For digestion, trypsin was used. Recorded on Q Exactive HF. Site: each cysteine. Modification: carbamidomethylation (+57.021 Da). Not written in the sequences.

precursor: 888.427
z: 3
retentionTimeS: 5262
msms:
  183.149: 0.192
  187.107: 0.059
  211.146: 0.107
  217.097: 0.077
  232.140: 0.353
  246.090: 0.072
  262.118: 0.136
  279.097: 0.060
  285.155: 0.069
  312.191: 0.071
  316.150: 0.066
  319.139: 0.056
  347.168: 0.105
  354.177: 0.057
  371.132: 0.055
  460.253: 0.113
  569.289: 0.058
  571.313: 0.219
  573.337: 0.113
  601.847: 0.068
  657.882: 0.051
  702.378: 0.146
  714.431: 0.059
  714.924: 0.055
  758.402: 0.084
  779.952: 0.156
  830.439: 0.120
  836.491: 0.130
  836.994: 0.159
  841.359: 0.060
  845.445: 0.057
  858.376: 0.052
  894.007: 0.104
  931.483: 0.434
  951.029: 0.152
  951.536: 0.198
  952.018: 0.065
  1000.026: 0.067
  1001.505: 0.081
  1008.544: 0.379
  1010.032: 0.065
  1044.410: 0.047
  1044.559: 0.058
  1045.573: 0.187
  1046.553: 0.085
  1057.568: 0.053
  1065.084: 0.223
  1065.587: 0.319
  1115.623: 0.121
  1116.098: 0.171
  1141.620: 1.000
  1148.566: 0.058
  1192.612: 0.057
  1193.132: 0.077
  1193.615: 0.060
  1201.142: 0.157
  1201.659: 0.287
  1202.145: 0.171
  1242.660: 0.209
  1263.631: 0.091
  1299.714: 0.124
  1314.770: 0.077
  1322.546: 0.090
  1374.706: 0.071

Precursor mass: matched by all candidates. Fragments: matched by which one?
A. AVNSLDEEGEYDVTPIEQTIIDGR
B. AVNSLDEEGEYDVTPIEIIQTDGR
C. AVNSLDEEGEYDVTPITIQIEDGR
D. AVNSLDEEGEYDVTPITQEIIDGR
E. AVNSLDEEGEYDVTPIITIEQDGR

D, that is, AVNSLDEEGEYDVTPITQEIIDGR. How many b and y ions does each candidate match? 12 for A, 10 for B, 11 for C, 14 for D and 10 for E.

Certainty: very strong
Fragment matches: y2 232.140 | b3 285.155 | internal TPI 312.191 | internal SLD 316.150 | y3 347.168 | b4-H2O 354.177 | y4 460.253 | internal PITQE 569.289 | y10²⁺ 571.313 | y5 573.337 | y6 702.378 | y7 830.439 | b8-NH3 841.359 | b8 858.376 | y8 931.483 | y9 1044.559 | y10 1141.620 | y11 1242.660 | b12 1322.546